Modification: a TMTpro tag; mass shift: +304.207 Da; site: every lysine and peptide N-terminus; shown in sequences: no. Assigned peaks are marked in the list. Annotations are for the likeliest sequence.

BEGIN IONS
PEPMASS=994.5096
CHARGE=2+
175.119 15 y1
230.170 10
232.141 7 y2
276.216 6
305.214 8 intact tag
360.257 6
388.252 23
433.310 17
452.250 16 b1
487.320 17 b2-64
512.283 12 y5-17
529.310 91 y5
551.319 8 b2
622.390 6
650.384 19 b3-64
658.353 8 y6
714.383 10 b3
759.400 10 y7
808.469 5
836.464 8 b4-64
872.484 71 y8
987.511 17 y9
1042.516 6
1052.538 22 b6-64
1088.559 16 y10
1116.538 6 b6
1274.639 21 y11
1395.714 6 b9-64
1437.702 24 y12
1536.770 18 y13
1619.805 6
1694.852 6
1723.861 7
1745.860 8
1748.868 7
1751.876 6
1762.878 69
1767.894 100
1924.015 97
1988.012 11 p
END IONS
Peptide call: M(ox)VYWTDITEPSIGR (confident, 99%)
Error: +0.0 ppm; Share of listed intensity explained: 53%; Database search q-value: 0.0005

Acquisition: Species of origin: Homo sapiens. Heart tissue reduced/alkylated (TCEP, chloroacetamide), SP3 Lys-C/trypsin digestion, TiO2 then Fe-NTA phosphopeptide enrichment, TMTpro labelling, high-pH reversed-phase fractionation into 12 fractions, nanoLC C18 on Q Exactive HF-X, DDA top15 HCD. Proteolysis was carried out with trypsin. For these measurements the instrument was Q Exactive HF-X. Fragment m/z values are singly charged equivalents where a charge could be assigned, and as recorded otherwise.